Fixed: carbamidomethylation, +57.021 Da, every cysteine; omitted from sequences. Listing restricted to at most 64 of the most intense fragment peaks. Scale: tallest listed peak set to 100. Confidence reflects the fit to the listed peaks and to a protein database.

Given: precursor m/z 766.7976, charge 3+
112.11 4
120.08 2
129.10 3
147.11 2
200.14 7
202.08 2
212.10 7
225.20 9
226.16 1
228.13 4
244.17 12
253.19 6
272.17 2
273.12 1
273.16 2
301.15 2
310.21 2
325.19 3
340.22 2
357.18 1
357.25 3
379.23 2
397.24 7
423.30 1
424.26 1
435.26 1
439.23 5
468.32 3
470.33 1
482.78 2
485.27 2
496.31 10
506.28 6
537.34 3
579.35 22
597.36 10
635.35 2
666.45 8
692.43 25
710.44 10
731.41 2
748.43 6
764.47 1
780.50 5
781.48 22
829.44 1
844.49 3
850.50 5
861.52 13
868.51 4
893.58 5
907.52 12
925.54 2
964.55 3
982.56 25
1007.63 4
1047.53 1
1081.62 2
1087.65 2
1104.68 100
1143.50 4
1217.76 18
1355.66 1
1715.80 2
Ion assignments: {"y1": 147.11, "y2": 244.17, "y3": 357.25, "y4": 470.33, "y6": 666.45, "y7": 780.50, "y8": 893.58, "y9": 1007.63, "y10": 1104.68, "y11": 1217.76, "b2": 253.19, "b3": 340.22, "b4": 397.24, "b5": 496.31, "b6": 597.36, "b7": 710.44, "b8": 781.48, "b9": 868.51, "b10": 925.54, "b11": 982.56, "b12": 1081.62, "y1-H2O": 129.10, "y2-H2O": 226.16, "y10-NH3": 1087.65, "b4-H2O": 379.23, "b6-H2O": 579.35, "b7-H2O": 692.43, "b9-H2O": 850.50, "b10-H2O": 907.52, "b11-H2O": 964.55, "a1": 112.11, "a2": 225.20, "a5": 468.32, "int(NI-CO)": 200.14, "int(SGG)": 202.08, "int(PN)": 212.10, "int(NI)": 228.13, "int(ASGG)": 273.12, "int(SGGV)": 301.15, "int(VLP)": 310.21, "int(LPN)": 325.19, "int(PVLL)": 423.30, "int(VLPN)": 424.26, "int(PNIN)": 439.23, "int(PNINPV)": 635.35}
Best match: [+26.0157]-LLSGVTIASGGVLPNINPVLLPK
Assignment confidence: 90%
Competing matches: none
Monoisotopic mass: 2297.3723 Da | Explained intensity: 88% | Bond coverage: 20 of 22 | Order not fixed by the main ion series: L1-L2, P18-V19

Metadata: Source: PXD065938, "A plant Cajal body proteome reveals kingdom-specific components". The sample was sourced from Nicotiana benthamiana. Sample details: material: leaf nuclear fractions and isolated Cajal bodies; extract: fluorescence-activated sorted nuclei and particles, crosslink reversed; method: label-free, Orbitrap Exploris 480, top20 HCD; pooled peak list. Digestion was done with trypsin. Where isotope peaks gave a fragment's charge, it was converted to its singly charged m/z.